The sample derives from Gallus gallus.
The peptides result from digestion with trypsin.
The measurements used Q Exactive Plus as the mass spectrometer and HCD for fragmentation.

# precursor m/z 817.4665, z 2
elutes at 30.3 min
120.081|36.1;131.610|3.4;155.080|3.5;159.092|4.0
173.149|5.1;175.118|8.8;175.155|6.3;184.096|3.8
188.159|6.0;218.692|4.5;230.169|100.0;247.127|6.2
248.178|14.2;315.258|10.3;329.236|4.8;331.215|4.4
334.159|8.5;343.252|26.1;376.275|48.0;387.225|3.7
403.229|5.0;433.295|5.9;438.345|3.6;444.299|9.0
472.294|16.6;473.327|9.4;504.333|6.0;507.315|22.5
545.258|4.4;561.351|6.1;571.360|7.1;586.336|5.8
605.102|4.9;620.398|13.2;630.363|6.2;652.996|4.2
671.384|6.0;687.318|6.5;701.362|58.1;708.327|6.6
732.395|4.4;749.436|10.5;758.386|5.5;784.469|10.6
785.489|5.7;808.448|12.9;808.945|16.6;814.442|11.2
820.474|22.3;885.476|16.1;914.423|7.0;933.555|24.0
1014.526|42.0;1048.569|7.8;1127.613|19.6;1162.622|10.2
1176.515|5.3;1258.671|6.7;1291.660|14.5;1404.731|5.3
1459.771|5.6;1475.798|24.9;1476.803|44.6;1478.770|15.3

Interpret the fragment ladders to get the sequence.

For precursor m/z 817.4665 and charge 2+: neutral mass 1632.918 Da.

Series: y; read from: C-terminus; start: water plus a proton (19.018):
y1 376.275: +357.257 = K(+229.16)
y2 507.315: +131.040 = M
y3 620.398: +113.083 = L/I
y4 749.436: +129.038 = E
y5 820.474: +71.038 = A
y6 933.555: +113.081 = L/I
y7 1048.569: +115.014 = D
y8 1162.622: +114.053 = N
y9 1291.660: +129.038 = E
Between the last y ion and the whole peptide (MH+): 342.27 = L/I with the terminal +229.16

In the b series, reading runs from the N-terminus and begins at a proton (1.007):
b1 343.252: +342.245 = L/I with the terminal +229.16
b2 472.294: +129.042 = E
b3 586.336: +114.042 = N
b4 701.362: +115.026 = D
b5 814.442: +113.080 = L/I
b6 885.476: +71.034 = A
b7 1014.526: +129.050 = E
b8 1127.613: +113.087 = L/I
b9 1258.671: +131.058 = M
The gap from the last b ion to the whole peptide (MH+, less water) is 357.24, which corresponds to K(+229.16)

Matched to [TMT6plex]-LENDIAEIMK[TMT6plex], 1632.916 Da calc. The ladders do not distinguish L from I.

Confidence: 99%
Fragment ions: y1 at 376.28, y2 at 507.32, y3 at 620.40, y4 at 749.44, y5 at 820.47, y6 at 933.56, y7 at 1048.57, y8 at 1162.62, y9 at 1291.66, b1 at 343.25, b2 at 472.29, b3 at 586.34, b4 at 701.36, b5 at 814.44, b6 at 885.48, b7 at 1014.53, b8 at 1127.61, b9 at 1258.67, a1 at 315.26, a2 at 444.30, p-H2O++ at 808.45, p-NH3++ at 808.95, cleaved tag at 230.17